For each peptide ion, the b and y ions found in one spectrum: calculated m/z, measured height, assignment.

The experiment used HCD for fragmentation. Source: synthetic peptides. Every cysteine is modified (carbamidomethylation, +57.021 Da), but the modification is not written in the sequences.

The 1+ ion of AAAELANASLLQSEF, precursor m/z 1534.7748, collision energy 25
456.2453=12 (b5)
510.2195=11 (y4)
527.2824=17 (b6)
623.3035=11 (y5)
641.3253=19 (b7)
712.3624=73 (b8)
736.3876=5 (y6)
799.3945=44 (b9)
823.4196=15 (y7)
894.4567=100 (y8)
912.4785=53 (b10)
1025.5626=70 (b11)
1079.5367=9 (y10)
1153.6212=36 (b12)
1240.6532=20 (b13)

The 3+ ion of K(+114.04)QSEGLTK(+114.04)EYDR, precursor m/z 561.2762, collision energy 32
175.1190=26 (y1)
290.1459=15 (y2)
371.2037=10 (b2)
412.6985=23 (y5(2+))
453.2092=42 (y3)
458.2358=5 (b3)
463.2223=29 (y6(2+))
519.7643=4 (y7(2+))
548.2751=7 (y8(2+))
582.2518=100 (y4)
587.2784=8 (b4)
644.2998=26 (b5)
656.3124=5 (y10(2+))
757.3839=29 (b6)
824.3897=50 (y5)
858.4316=15 (b7)
925.4374=43 (y6)
1038.5215=4 (y7)
1095.5430=6 (y8)

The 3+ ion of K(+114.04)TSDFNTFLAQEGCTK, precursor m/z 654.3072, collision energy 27
147.1128=4 (y1)
248.1605=6 (y2)
344.1928=3 (b2)
361.6605=4 (y6(2+))
397.1791=5 (y7(2+))
404.1852=3 (b6(2+))
408.1911=6 (y3)
453.7211=4 (y8(2+))
454.7090=18 (b7(2+))
465.2126=29 (y4)
528.2433=7 (b8(2+))
546.2518=6 (b4)
584.7853=3 (b9(2+))
594.2552=33 (y5)
693.3203=15 (b5)
722.3138=41 (y6)
793.3509=100 (y7)
807.3632=21 (b6)
906.4349=68 (y8)
908.4108=44 (b7)
1053.5034=17 (y9)
1055.4792=33 (b8)
1168.5634=5 (b9)
1239.6005=3 (b10)

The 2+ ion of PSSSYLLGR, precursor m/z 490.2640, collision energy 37
175.1190=13 (y1)
185.0921=17 (b2)
232.1404=8 (y2)
272.1241=2 (b3)
345.2245=10 (y3)
458.3085=15 (y4)
621.3719=17 (y5)
708.4039=20 (y6)
795.4359=56 (y7)
882.4680=100 (y8)

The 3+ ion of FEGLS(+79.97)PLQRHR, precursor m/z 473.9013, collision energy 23
175.1190=2 (y1)
277.1183=26 (b2)
334.1397=2 (b3)
403.7408=15 (y6(2+))
487.2400=6 (y7(2+))
543.7820=3 (y8(2+))
572.2928=100 (y9(2+))
636.8141=16 (y10(2+))

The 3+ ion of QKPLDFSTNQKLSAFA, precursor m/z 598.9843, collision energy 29
237.1234=100 (y2)
257.1608=9 (b2)
582.3246=12 (b5)
636.3715=14 (y6)
744.3963=11 (b13(2+))
764.4301=14 (y7)
779.9149=90 (b14(2+))
878.4730=30 (y8)
1031.5156=12 (b9)
1159.5742=10 (b10)

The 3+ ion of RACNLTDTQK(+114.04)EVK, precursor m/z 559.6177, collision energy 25
147.1128=45 (y1)
246.1812=39 (y2)
308.1552=37 (b5(2+))
358.6790=37 (b6(2+))
423.7376=34 (y6(2+))
502.2191=100 (b4)
615.3032=60 (b5)
617.3617=46 (y4)
716.3508=60 (b6)
745.4203=23 (y5)
765.8701=22 (b12(2+))
831.3777=46 (b7)
846.4680=50 (y6)
961.4949=90 (y7)
1062.5426=47 (y8)

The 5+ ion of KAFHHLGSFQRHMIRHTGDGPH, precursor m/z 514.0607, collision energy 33
156.0768=66 (y1)
200.1394=2 (b2)
253.1295=7 (y2)
310.1510=32 (y3)
311.1664=14 (b5(2+))
347.2078=2 (b3)
360.6566=3 (y7(2+))
367.7085=8 (b6(2+))
396.2192=1 (b7(2+))
419.8684=1 (y11(3+))
425.1779=1 (y4)
482.1994=3 (y5)
484.2667=30 (b4)
495.2492=2 (y9(2+))
514.5883=3 (y13(3+))
563.6111=2 (y14(3+))
577.2987=2 (b10(2+))
583.2471=3 (y6)
611.6289=100 (y16(3+))
621.3256=7 (b5)
629.2989=7 (y11(2+))
649.3236=67 (y17(3+))
695.0099=38 (y18(3+))
707.3495=1 (y12(2+))
740.6962=5 (y19(3+))
753.0485=1 (b19(3+))
772.0556=3 (b20(3+))
888.4290=3 (y15(2+))
916.9397=7 (y16(2+))
973.4818=4 (y17(2+))

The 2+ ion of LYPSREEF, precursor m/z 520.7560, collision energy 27
166.0863=4 (y1)
277.1547=13 (b2)
382.6823=86 (y6(2+))
464.2140=3 (y7(2+))
667.3046=6 (y5)
764.3574=100 (y6)
927.4207=2 (y7)

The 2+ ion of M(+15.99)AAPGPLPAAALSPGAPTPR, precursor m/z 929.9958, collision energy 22
219.0798=7 (b2)
290.1169=9 (b3)
444.1911=2 (b5)
470.2722=2 (y4)
654.3279=7 (b7)
695.3835=6 (y7)
782.4155=4 (y8)
785.4410=100 (y17(2+))
820.9596=14 (y18(2+))
893.4550=1 (b10)
895.4996=1 (y9)
966.5367=2 (y10)
1037.5739=2 (y11)
1077.5762=2 (b12)
1164.6082=3 (b13)
1205.6637=12 (y13)
1389.7195=2 (b16)
1415.8005=3 (y15)
1569.8748=16 (y17)

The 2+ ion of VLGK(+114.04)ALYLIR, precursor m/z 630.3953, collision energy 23
175.1190=22 (y1)
213.1598=20 (b2)
288.2030=10 (y2)
401.2871=20 (y3)
495.8084=6 (y7(2+))
512.3191=26 (b4)
524.3191=100 (y8(2+))
564.3504=21 (y4)
580.8611=29 (y9(2+))
583.3562=17 (b5)
677.4344=25 (y5)
696.4403=21 (b6)
748.4716=53 (y6)
859.5036=13 (b7)
972.5877=7 (b8)
1047.6310=41 (y8)
1085.6718=9 (b9)